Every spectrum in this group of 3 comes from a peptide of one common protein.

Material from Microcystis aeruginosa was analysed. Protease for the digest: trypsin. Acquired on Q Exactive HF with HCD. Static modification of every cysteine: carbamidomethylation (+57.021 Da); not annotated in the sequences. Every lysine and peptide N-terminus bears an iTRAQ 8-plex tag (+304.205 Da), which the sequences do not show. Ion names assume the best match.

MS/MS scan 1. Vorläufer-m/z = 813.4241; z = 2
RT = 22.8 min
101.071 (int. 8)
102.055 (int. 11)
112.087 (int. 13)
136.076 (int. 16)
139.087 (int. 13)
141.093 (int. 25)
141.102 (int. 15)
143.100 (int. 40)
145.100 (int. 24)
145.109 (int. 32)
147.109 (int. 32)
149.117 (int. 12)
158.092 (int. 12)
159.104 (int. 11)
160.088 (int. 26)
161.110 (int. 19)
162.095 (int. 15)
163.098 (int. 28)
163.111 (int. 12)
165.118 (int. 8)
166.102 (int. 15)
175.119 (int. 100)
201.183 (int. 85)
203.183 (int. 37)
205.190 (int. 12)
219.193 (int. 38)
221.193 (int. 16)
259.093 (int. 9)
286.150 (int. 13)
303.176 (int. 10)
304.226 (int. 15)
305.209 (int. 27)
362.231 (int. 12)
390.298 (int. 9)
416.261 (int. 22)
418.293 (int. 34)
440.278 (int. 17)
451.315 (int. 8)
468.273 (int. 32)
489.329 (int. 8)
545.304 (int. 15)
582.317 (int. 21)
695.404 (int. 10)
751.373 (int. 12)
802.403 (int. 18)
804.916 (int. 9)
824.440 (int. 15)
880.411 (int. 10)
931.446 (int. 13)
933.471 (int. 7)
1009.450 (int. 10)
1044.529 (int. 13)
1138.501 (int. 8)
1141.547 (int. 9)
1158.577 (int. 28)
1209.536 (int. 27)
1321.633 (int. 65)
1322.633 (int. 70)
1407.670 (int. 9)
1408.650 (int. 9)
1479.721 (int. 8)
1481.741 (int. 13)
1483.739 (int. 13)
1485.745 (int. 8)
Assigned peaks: 175.119 y(1), 303.176 y(2), 416.261 y(3), 545.304 y(4), 802.403 y(6), 931.446 y(7), 1044.529 y(8), 1158.577 y(9), 468.273 b(1), 582.317 b(2), 695.404 b(3), 824.440 b(4), 158.092 y(1)-NH3, 286.150 y(2)-NH3, 1141.547 y(9)-NH3, 440.278 a(1), 804.916 prec-NH3 2+, 101.071 immonium Q, 102.055 immonium E, 112.087 immonium R-NH3, 136.076 immonium Y
First choice: YNLEQEELQR
Reliability: confident, 99%
Next best: none

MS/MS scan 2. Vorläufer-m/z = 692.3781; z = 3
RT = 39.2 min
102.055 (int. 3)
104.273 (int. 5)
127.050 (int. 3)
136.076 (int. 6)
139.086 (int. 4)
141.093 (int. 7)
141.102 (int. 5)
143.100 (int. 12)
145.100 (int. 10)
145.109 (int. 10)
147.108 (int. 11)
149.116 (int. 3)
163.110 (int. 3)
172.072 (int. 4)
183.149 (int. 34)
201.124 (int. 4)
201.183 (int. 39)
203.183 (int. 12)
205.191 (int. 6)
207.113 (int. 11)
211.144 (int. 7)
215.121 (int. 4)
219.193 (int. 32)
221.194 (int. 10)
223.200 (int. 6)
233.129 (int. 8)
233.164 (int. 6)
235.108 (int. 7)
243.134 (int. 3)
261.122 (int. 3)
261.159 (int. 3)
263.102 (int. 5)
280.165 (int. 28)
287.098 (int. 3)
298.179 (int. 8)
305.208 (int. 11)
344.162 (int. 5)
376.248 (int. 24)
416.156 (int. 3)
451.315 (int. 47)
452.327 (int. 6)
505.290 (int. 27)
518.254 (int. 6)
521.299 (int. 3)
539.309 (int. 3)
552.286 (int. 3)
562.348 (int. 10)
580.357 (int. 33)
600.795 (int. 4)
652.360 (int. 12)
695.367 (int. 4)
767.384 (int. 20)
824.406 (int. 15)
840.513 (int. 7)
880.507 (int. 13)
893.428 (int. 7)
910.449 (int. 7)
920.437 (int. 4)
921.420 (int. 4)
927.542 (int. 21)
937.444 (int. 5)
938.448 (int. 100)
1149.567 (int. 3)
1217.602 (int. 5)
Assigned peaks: 451.315 y(1), 580.357 y(2), 840.513 y(4), 927.542 y(5), 376.248 b(1), 505.290 b(2), 652.360 b(3), 767.384 b(4), 824.406 b(5), 938.448 b(6), 562.348 y(2)-H2O, 920.437 b(6)-H2O, 921.420 b(6)-NH3, 1217.602 b(9)-H2O, 910.449 a(6), 172.072 int(GN), 183.149 int(PL-CO), 201.124 int(LS), 207.113 int(SF-CO), 211.144 int(PL), 233.164 int(FL-CO), 235.108 int(SF), 243.134 int(LE), 261.159 int(FL), 263.102 int(FD), 287.098 int(DGN), 102.055 immonium E
First choice: AEFDGNPLSFLEK
Reliability: confident, 99%
Next best: none

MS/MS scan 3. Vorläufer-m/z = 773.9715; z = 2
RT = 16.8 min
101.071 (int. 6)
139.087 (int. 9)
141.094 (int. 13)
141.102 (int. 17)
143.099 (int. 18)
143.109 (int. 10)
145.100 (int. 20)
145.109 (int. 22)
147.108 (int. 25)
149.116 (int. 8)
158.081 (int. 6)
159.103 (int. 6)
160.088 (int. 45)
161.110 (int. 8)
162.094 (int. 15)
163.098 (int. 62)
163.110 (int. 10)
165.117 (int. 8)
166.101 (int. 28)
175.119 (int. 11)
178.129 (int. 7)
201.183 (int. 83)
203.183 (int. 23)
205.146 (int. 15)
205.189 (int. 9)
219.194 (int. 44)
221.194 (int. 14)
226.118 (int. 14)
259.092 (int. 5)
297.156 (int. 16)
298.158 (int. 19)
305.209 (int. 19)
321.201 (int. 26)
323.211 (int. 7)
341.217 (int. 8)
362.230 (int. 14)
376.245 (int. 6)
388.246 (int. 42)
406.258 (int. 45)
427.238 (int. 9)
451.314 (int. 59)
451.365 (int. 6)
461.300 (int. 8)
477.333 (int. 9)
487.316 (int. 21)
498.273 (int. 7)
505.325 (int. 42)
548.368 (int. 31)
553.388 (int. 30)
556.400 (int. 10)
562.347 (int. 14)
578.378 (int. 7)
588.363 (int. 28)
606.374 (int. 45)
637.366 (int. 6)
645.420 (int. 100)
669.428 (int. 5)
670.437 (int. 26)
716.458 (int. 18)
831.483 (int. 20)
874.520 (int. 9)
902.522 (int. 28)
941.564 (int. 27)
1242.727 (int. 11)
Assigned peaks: 451.314 y(1), 548.368 y(2), 645.420 y(3), 716.458 y(4), 941.564 y(6), 406.258 b(1), 505.325 b(2), 606.374 b(3), 831.483 b(5), 902.522 b(6), 487.316 b(2)-H2O, 588.363 b(3)-H2O, 477.333 a(2), 578.378 a(3), 874.520 a(6), 297.156 int(PQA), 101.071 immonium Q, 305.209 tag ion
First choice: TVTPQAPPK
Reliability: confident, 99%
Next best: none

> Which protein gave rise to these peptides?
Mg-protoporphyrin IX chelatase (chlI, B0JVW7).

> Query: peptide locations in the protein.
TVTPQAPPK (2-10), AEFDGNPLSFLEK (234-246), YNLEQEELQR (247-256).

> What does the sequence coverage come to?
Coverage by residue: 32 of 357 (9%).